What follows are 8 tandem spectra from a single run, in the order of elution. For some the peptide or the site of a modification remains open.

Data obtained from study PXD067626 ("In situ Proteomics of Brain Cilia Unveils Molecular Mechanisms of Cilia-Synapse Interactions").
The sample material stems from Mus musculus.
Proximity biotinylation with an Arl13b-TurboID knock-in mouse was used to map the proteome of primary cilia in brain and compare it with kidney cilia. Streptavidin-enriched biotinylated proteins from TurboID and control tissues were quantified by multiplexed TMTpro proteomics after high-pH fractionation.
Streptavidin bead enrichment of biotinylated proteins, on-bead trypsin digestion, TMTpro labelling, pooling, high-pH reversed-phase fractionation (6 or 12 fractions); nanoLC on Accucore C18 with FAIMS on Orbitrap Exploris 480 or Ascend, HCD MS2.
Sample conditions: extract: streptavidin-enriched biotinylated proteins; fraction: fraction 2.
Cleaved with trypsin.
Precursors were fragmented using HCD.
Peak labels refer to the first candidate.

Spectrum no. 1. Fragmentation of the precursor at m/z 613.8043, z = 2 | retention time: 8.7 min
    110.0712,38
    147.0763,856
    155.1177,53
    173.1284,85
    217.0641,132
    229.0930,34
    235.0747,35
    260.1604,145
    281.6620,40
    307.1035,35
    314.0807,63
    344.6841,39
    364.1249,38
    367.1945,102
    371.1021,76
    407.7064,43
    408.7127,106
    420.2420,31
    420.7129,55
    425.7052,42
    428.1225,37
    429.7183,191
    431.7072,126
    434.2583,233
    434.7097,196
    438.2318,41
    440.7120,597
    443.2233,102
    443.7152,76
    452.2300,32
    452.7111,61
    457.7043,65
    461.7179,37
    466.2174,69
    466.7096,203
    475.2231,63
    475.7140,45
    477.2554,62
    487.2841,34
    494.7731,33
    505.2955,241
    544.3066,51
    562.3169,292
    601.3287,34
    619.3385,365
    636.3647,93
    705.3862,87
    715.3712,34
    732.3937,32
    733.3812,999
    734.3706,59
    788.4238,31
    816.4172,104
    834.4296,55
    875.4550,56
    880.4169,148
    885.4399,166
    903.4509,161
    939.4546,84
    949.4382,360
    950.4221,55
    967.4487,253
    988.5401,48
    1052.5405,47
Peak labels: 147.0763 = y1 | 260.1604 = y2 | 434.2583 = b1 | 505.2955 = b2 | 562.3169 = b3 | 619.3385 = b4 | 733.3812 = b5 | 880.4169 = b6 | 967.4487 = b7 | 487.2841 = b2-H2O | 544.3066 = b3-H2O | 601.3287 = b4-H2O | 715.3712 = b5-H2O | 816.4172 = b6-CH4SO | 903.4509 = b7-CH4SO | 949.4382 = b7-H2O | 950.4221 = b7-NH3 | 705.3862 = a5 | 939.4546 = a7 | 217.0641 = int(M[+15.9949]S-H2O) | 229.0930 = int(GGN) | 235.0747 = int(M[+15.9949]S)
Putative IDs:
  [+304.2071]-EAGGNM[+15.9949]SIQ - near certain, 99%
Monoisotopic mass: 1225.5933 Da; Precursor mass error: +0.6 ppm; Protein's organism: Mus musculus; Order not shown by the fragments: none

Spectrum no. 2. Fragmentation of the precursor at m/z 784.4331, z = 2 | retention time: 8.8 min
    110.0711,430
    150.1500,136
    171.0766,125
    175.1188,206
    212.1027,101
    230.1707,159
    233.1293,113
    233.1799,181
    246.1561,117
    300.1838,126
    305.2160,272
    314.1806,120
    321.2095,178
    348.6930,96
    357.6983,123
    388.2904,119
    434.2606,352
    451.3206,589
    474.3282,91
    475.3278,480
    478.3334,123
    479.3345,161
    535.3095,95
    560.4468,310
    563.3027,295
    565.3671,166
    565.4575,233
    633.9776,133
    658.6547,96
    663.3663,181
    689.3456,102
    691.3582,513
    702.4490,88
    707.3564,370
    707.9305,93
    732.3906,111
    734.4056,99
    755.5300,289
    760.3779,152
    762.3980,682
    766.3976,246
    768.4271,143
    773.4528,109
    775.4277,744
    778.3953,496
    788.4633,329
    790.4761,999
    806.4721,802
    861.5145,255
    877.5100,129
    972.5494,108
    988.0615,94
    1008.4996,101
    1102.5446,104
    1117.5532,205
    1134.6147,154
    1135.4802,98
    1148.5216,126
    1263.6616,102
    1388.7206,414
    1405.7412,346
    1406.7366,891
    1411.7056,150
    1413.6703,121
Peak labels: no assignments
Putative IDs: no peptide assigned

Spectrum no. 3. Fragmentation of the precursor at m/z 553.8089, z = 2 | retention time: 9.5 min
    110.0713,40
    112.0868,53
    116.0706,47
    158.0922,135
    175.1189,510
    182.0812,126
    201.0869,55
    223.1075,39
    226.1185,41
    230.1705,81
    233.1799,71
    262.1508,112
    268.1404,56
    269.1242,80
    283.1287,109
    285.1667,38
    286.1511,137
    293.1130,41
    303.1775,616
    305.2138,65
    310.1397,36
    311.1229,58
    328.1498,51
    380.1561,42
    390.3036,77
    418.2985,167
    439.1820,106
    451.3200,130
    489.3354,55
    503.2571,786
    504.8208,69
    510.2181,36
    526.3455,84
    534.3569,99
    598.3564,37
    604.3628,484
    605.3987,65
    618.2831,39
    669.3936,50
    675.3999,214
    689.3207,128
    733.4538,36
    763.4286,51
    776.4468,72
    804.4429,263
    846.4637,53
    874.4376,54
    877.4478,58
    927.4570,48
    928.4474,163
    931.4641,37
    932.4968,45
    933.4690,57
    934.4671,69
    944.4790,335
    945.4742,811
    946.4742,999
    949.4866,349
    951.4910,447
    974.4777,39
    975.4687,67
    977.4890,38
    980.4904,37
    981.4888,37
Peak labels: 175.1189 = y1 | 303.1775 = y2 | 503.2571 = y4 | 618.2831 = y5 | 689.3207 = y6 | 418.2985 = b1 | 489.3354 = b2 | 604.3628 = b3 | 675.3999 = b4 | 804.4429 = b5 | 932.4968 = b6 | 158.0922 = y1-NH3 | 285.1667 = y2-H2O | 286.1511 = y2-NH3 | 390.3036 = a1 | 776.4468 = a5 | 112.0868 = imm(R-NH3) | 305.2138 = whole tag
Putative IDs:
  [+304.2071]-IADAEQR - near certain, 99%
Monoisotopic mass: 1105.6052 Da; Precursor mass error: -1.8 ppm; Order not shown by the fragments: none

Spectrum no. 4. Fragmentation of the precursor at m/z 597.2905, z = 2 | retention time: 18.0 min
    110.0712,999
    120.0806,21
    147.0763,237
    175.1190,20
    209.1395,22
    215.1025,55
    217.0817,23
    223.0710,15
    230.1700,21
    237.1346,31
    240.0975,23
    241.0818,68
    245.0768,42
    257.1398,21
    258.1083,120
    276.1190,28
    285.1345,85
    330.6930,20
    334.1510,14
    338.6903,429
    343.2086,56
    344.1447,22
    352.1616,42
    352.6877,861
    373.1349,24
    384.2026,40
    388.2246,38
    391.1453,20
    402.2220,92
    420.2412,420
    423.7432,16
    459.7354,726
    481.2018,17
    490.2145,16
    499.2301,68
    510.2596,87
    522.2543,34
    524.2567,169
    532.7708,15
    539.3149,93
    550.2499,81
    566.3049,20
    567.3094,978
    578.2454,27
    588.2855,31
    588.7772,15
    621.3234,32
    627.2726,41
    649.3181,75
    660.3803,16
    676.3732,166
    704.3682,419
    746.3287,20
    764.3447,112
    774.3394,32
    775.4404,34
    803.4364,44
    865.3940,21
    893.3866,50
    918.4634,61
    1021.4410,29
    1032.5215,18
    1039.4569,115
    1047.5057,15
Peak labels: 147.0763 = y1 | 276.1190 = y2 | 391.1453 = y3 | 490.2145 = y4 | 627.2726 = y5 | 774.3394 = y6 | 420.2412 = b1 | 567.3094 = b2 | 704.3682 = b3 | 803.4364 = b4 | 402.2220 = b4^2 | 918.4634 = b5 | 459.7354 = b5^2 | 1047.5057 = b6 | 524.2567 = b6^2 | 258.1083 = y2-H2O | 373.1349 = y3-H2O | 539.3149 = a2 | 676.3732 = a3 | 775.4404 = a4 | 588.2855 = precursor-H2O^2 | 588.7772 = precursor-NH3^2 | 209.1395 = int(HV-CO) | 215.1025 = int(VD) | 217.0817 = int(DE-CO) | 237.1346 = int(HV) | 245.0768 = int(DE) | 257.1398 = int(FH-CO) | 285.1345 = int(FH) | 344.1447 = int(VDE) | 352.1616 = int(HVD) | 384.2026 = int(FHV) | 481.2018 = int(HVDE) | 499.2301 = int(FHVD) | 110.0712 = imm(H) | 120.0806 = imm(F)
Putative IDs:
  [+304.2071]-DFHVDEQ - near certain, 99%
Monoisotopic mass: 1192.5685 Da; Precursor mass error: -1.7 ppm; Protein's organism: Bos taurus; Order not shown by the fragments: none

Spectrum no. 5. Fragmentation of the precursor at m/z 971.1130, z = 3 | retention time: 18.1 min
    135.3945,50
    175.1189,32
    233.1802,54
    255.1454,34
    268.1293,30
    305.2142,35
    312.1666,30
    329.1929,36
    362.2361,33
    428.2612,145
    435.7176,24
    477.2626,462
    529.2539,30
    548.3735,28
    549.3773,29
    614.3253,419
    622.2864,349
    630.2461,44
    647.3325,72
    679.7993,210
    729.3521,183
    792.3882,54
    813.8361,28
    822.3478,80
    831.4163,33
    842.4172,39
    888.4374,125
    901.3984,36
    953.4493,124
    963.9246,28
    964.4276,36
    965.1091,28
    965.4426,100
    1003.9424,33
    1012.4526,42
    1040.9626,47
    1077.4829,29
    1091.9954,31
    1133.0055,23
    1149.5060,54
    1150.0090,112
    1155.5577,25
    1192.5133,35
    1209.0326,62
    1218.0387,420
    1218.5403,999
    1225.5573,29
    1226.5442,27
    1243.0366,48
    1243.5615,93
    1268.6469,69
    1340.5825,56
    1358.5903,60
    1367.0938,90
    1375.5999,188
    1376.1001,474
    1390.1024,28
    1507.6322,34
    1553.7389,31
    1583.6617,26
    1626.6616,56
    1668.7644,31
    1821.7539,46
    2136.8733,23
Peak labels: 175.1189 = y1 | 329.1929 = y3 | 428.2612 = y4 | 614.3253 = y6 | 729.3521 = y7 | 901.3984 = y9 | 529.2539 = y10^2 | 1243.5615 = y12 | 622.2864 = y12^2 | 1358.5903 = y13 | 679.7993 = y13^2 | 822.3478 = y16^2 | 963.9246 = y19^2 | 1012.4526 = y20^2 | 1040.9626 = y21^2 | 1133.0055 = y23^2 | 1218.0387 = y25^2 | 362.2361 = b1 | 477.2626 = b2 | 647.3325 = b4 | 831.4163 = b6 | 888.4374 = b7 | 1155.5577 = b10 | 1268.6469 = b11 | 1553.7389 = b14 | 1668.7644 = b15 | 1091.9954 = b20^2 | 1149.5060 = b21^2 | 255.1454 = y2-NH3 | 312.1666 = y3-NH3 | 1225.5573 = y12-H2O | 1226.5442 = y12-NH3 | 1340.5825 = y13-H2O | 1626.6616 = y16-NH3 | 813.8361 = y16-NH3^2 | 1003.9424 = y20-NH3^2 | 1209.0326 = y25-H2O^2 | 965.1091 = precursor-H2O^3 | 965.4426 = precursor-NH3^3 | 268.1293 = int(P[+15.9949]GP) | 305.2142 = whole tag | 964.4276 = y19^2 M+1 | 1150.0090 = b21^2 M+1 | 1218.5403 = y25^2 M+1
Putative IDs:
  [+304.2071]-GDP[+15.9949]GPSGPP[+15.9949]GIP[+15.9949]GDDGERGDDGEVGPR - likely, 75%

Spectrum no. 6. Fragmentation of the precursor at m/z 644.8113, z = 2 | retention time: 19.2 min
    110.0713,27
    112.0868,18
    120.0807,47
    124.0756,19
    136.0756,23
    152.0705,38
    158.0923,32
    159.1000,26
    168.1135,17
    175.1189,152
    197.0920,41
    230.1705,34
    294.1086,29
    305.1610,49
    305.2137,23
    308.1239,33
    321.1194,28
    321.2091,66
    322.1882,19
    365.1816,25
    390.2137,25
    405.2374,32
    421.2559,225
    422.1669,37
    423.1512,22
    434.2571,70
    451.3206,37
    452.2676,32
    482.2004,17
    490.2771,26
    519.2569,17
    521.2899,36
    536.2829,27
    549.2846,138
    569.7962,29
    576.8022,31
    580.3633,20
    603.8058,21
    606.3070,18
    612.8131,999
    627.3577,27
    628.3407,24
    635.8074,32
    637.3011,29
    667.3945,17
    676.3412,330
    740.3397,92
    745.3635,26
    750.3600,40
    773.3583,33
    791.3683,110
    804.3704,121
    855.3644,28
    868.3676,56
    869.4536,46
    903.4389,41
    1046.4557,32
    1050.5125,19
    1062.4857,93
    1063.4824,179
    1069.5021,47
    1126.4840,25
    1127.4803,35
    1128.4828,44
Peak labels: 175.1189 = y1 | 322.1882 = y2 | 421.2559 = y3 | 536.2829 = y4 | 740.3397 = y6 | 855.3644 = y7 | 434.2571 = b1 | 549.2846 = b2 | 606.3070 = b3 | 868.3676 = b5 | 158.0923 = y1-NH3 | 305.1610 = y2-NH3 | 519.2569 = y4-NH3 | 676.3412 = y6-CH4SO | 791.3683 = y7-CH4SO | 804.3704 = b5-CH4SO | 903.4389 = b6-CH4SO | 1050.5125 = b7-CH4SO | 521.2899 = a2 | 612.8131 = precursor-CH4SO^2 | 635.8074 = precursor-H2O^2 | 112.0868 = imm(R-NH3) | 120.0807 = imm(F) | 305.2137 = whole tag
Putative IDs:
  [+304.2071]-EN[+0.9840]GM[+15.9949]DVFR - near certain, 99%
Monoisotopic mass: 1287.6090 Da; Precursor mass error: -0.7 ppm; Order not shown by the fragments: none

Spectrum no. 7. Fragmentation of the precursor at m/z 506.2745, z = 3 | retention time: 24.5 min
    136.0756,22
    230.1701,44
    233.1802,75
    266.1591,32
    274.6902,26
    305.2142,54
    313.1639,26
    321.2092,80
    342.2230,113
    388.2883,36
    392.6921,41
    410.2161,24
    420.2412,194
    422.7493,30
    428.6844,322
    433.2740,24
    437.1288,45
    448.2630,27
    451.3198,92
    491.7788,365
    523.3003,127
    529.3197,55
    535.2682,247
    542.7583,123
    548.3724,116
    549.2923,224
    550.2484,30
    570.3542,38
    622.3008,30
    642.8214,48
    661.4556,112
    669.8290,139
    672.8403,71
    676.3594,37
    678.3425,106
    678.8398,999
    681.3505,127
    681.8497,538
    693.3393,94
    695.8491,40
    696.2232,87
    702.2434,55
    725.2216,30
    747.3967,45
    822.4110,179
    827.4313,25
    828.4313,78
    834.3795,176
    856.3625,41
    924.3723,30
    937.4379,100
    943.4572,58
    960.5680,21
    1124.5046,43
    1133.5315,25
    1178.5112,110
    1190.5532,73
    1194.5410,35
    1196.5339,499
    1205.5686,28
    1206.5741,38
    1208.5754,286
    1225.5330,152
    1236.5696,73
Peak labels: 451.3198 = y1 | 548.3724 = y2 | 274.6902 = y2^2 | 661.4556 = y3 | 448.2630 = y5^2 | 491.7788 = y6^2 | 549.2923 = y7^2 | 420.2412 = b1 | 535.2682 = b2 | 622.3008 = b3 | 856.3625 = b5 | 437.1288 = int(DSPD[+21.9819]) | 305.2142 = whole tag
Putative IDs:
  [+304.2071]-DDSPDLPK[+304.2071] and a sodium ion in place of a proton (+21.982 Da), position not fixed by the fragments - very likely, 90%
Protein's organism: Bos taurus

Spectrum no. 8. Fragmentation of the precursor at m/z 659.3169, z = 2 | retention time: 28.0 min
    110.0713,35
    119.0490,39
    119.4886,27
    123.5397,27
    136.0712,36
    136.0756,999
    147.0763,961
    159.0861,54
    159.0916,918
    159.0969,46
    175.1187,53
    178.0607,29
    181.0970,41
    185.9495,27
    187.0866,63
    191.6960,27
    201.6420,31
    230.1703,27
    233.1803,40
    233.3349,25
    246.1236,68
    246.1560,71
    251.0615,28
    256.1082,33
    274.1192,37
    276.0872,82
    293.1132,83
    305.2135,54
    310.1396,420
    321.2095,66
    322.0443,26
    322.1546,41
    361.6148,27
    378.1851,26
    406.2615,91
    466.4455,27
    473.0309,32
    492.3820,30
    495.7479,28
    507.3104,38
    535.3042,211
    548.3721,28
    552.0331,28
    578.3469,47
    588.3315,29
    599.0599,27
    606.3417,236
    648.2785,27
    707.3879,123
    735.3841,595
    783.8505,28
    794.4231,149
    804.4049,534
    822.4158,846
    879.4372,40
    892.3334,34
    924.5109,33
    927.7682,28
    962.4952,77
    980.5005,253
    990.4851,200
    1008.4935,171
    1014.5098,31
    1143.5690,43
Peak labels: 147.0763 = y1 | 310.1396 = y2 | 406.2615 = b1 | 535.3042 = b2 | 606.3417 = b3 | 735.3841 = b4 | 822.4158 = b5 | 1008.4935 = b6 | 293.1132 = y2-NH3 | 588.3315 = b3-H2O | 804.4049 = b5-H2O | 990.4851 = b6-H2O | 507.3104 = a2 | 578.3469 = a3 | 707.3879 = a4 | 794.4231 = a5 | 980.5005 = a6 | 246.1236 = int(SW-CO) | 256.1082 = int(SW-H2O) | 274.1192 = int(SW) | 136.0756 = imm(Y) | 159.0916 = imm(W) | 305.2135 = whole tag
Putative IDs:
  [+304.2071]-TEAESWYQ - near certain, 99%
Monoisotopic mass: 1316.6209 Da; Precursor mass error: -1.3 ppm; Order not shown by the fragments: none